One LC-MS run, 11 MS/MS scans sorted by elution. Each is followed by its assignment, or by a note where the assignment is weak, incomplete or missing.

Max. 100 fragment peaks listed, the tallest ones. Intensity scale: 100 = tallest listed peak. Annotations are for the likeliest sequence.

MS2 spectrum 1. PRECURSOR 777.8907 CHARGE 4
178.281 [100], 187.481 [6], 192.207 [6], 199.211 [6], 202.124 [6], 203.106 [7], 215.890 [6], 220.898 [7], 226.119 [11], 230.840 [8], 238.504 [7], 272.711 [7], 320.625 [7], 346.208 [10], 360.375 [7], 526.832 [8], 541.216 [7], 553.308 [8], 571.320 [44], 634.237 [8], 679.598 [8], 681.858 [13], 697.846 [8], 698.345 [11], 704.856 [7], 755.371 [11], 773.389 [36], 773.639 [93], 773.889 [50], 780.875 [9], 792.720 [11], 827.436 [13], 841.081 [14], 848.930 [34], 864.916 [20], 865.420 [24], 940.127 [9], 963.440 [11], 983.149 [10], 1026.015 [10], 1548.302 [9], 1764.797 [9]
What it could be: no reliable match

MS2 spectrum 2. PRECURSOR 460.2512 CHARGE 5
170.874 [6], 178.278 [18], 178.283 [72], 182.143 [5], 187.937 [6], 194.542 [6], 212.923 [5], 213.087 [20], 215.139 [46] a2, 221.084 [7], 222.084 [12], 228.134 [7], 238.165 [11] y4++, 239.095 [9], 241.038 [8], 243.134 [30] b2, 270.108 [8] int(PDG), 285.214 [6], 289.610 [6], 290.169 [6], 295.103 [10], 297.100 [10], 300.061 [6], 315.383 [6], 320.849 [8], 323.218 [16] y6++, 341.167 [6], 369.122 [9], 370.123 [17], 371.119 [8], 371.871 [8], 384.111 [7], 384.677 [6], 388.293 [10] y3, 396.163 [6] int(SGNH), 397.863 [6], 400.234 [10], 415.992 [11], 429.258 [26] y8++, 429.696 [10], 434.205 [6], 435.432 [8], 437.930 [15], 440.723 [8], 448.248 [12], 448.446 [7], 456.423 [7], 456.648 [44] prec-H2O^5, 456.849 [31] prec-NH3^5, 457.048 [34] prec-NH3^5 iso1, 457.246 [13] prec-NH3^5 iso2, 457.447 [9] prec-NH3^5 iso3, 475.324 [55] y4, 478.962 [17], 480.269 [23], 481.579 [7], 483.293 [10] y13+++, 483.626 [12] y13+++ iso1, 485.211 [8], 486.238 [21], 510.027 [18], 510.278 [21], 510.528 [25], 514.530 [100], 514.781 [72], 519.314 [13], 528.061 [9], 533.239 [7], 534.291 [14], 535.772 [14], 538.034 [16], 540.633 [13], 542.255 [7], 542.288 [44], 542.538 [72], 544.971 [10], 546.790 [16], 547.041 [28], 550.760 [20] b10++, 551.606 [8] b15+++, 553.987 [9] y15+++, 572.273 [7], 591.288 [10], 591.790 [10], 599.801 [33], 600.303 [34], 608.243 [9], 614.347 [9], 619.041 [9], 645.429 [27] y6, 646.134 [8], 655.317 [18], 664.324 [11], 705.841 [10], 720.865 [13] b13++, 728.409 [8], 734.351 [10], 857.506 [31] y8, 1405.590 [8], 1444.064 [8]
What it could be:
1. IESGNHPDLHLVQPDGLSIKK [probable]
Monoisotopic mass: 2296.2175 Da
Intensity explained: 28%

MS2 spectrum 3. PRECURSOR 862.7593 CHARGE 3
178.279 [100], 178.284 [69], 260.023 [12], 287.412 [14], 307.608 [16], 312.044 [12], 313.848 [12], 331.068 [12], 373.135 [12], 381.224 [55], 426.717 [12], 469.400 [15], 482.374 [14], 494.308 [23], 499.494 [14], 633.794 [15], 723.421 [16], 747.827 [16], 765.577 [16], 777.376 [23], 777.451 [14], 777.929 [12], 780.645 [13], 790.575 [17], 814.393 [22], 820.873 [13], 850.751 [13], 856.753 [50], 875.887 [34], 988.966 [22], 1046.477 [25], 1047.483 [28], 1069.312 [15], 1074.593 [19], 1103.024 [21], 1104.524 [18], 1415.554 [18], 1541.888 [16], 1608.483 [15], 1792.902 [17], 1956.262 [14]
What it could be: not identified

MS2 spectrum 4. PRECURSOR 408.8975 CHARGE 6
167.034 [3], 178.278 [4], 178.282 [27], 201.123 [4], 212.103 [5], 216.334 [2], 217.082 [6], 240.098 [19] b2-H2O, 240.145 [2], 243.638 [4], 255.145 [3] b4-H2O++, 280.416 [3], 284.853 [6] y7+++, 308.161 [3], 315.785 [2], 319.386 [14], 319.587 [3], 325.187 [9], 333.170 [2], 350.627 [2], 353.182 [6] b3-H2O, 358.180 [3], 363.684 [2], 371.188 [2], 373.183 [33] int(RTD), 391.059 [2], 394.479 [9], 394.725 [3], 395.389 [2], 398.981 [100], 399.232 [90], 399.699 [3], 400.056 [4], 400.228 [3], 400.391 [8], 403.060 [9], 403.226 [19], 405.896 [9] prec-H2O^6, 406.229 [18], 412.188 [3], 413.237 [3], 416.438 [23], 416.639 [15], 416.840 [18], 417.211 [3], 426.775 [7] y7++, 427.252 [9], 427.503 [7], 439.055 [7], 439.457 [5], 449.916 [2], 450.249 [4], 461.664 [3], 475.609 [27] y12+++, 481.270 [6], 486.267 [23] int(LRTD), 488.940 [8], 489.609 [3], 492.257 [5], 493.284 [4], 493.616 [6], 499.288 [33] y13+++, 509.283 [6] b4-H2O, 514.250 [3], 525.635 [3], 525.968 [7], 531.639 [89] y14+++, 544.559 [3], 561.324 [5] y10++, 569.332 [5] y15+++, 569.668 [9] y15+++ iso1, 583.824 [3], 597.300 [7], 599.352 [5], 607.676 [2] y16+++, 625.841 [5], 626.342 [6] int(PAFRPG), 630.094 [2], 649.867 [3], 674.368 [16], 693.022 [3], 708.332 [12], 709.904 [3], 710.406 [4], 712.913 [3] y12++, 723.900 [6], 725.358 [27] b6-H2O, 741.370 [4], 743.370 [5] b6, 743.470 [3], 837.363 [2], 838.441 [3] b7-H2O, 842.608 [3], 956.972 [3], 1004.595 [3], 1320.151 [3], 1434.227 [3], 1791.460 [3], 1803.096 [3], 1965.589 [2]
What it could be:
1. EQLRTDLPAFRPGDTLRVHVK [probable]
Monoisotopic mass: 2447.3397 Da
Intensity explained: 34%

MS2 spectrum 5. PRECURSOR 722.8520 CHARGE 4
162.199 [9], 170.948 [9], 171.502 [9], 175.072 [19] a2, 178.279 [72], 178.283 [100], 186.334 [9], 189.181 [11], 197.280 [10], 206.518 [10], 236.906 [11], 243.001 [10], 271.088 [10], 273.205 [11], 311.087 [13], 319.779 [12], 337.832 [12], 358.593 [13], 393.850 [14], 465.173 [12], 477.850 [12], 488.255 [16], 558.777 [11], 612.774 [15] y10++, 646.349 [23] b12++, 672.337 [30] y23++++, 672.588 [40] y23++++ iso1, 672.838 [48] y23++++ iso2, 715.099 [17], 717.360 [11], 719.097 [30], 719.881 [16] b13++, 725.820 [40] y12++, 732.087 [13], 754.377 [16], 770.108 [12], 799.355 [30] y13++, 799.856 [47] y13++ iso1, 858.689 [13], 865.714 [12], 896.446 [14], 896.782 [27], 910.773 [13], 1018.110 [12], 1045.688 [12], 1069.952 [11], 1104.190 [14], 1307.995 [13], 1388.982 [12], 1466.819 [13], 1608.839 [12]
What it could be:
1. DSPESLPIKNPLFPETEGTHHDYHK [possible]

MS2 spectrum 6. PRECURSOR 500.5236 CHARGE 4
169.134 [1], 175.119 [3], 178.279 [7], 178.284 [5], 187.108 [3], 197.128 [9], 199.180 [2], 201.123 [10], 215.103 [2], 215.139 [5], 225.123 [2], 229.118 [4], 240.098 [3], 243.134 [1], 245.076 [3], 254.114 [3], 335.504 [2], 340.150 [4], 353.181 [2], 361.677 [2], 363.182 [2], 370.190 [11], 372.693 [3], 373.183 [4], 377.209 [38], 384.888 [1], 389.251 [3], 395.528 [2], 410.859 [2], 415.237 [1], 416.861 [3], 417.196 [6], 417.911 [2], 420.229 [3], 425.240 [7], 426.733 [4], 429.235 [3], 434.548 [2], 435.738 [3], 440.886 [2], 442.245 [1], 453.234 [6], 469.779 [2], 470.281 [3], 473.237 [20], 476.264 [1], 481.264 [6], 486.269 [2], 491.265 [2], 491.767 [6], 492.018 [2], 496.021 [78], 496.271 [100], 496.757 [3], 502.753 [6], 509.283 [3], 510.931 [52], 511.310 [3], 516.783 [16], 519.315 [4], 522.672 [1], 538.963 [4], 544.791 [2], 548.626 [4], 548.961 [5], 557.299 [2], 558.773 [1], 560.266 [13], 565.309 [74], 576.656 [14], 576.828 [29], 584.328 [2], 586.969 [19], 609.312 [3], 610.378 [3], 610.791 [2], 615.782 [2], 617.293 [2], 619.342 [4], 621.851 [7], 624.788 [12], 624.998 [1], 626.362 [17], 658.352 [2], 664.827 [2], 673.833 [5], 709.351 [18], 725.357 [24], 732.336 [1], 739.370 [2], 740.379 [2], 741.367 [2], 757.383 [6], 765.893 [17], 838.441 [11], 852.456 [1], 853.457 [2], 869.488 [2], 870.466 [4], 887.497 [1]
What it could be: none found

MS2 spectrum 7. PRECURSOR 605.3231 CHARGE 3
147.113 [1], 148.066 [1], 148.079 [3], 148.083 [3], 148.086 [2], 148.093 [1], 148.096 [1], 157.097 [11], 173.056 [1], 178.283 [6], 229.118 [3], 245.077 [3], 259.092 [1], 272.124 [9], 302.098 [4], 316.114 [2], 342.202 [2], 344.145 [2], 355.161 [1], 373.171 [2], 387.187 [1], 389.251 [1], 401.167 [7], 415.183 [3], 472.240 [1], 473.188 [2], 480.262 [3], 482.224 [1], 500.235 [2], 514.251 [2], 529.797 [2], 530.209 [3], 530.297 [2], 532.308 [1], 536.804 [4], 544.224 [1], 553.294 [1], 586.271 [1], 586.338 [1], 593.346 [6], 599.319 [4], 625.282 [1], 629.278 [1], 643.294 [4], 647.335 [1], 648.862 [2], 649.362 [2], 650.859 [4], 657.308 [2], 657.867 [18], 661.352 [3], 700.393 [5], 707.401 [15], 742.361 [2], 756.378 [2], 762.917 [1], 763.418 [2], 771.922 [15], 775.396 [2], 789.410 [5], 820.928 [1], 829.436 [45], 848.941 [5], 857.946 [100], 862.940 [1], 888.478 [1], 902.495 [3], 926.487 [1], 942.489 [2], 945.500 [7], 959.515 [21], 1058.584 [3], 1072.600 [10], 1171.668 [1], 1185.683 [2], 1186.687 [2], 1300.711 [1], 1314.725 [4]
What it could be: no reliable match

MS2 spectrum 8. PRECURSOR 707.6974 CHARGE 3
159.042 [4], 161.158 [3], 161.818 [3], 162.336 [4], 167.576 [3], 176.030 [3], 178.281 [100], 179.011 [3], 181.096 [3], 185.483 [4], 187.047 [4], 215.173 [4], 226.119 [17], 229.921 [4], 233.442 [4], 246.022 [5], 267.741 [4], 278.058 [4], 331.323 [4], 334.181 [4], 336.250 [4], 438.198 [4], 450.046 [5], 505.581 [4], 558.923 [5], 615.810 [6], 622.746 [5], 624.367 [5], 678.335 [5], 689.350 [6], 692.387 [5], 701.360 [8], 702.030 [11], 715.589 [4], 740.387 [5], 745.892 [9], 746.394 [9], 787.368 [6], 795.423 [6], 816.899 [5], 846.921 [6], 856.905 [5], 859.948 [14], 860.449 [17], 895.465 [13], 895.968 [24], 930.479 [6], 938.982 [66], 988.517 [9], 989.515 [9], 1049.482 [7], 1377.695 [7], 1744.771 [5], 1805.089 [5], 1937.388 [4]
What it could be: no peptide assigned

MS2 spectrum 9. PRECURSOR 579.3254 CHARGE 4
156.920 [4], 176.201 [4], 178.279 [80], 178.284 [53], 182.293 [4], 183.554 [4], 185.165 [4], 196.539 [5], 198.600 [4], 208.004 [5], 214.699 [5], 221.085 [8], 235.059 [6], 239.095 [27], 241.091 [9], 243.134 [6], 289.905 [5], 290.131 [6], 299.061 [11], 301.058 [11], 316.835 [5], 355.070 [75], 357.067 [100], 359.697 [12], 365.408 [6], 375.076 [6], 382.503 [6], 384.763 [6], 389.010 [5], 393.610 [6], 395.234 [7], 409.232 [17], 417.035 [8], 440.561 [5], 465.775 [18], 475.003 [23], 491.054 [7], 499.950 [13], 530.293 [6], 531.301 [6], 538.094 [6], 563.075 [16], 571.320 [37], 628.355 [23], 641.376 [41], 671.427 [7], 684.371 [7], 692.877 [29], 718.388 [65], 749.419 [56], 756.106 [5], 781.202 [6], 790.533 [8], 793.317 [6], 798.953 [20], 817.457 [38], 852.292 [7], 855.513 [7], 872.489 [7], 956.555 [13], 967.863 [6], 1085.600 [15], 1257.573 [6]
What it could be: no confident match

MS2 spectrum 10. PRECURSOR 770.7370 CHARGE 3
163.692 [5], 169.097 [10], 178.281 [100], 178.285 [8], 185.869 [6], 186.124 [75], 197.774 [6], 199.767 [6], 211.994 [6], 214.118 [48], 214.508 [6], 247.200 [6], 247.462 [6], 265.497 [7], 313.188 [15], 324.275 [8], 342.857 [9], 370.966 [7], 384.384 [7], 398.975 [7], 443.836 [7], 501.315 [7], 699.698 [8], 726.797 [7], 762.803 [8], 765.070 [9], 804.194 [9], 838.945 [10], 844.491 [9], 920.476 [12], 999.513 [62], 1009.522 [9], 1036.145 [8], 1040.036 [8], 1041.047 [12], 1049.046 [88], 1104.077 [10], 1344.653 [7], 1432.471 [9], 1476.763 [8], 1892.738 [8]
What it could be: none found

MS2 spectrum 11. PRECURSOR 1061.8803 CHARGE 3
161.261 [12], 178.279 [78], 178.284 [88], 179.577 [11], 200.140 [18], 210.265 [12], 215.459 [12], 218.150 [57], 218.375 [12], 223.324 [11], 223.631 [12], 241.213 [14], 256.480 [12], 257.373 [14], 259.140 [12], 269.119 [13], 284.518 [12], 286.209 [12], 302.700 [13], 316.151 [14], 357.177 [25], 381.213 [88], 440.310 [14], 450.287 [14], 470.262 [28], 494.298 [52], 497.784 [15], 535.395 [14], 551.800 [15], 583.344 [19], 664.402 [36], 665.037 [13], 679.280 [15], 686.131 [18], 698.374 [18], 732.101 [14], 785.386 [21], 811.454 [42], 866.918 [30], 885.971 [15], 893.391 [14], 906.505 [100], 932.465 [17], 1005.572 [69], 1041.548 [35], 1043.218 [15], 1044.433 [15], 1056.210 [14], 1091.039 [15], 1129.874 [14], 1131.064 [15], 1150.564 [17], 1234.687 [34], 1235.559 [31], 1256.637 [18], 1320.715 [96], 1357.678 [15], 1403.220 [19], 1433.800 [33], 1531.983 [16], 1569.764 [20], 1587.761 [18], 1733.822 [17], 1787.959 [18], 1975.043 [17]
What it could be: unknown

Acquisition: Sampled organism(s): Bacillus subtilis subsp. subtilis str. 168. In-cell crosslinking mass spectrometry with the cleavable crosslinker DSSO was used to map protein-protein interactions in Bacillus subtilis. For this dataset the soluble proteome of crosslinked cells was separated by protein size exclusion chromatography into pools, each digested, with crosslinked peptides enriched and fractionated by cation exchange and peptide size exclusion chromatography before LC-MS; results were used to validate AlphaFold-Multimer models. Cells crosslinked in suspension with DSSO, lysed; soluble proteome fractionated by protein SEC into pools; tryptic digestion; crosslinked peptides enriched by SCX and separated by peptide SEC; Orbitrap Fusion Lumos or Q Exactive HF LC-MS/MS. Recorded for this sample: strain: 168; material: cells, soluble proteome; treatment: in-cell crosslinking with DSSO; extract: crosslinked peptides enriched by cation exchange and size exclusion chromatography. The protease here was trypsin. Spectra from Orbitrap Fusion Lumos.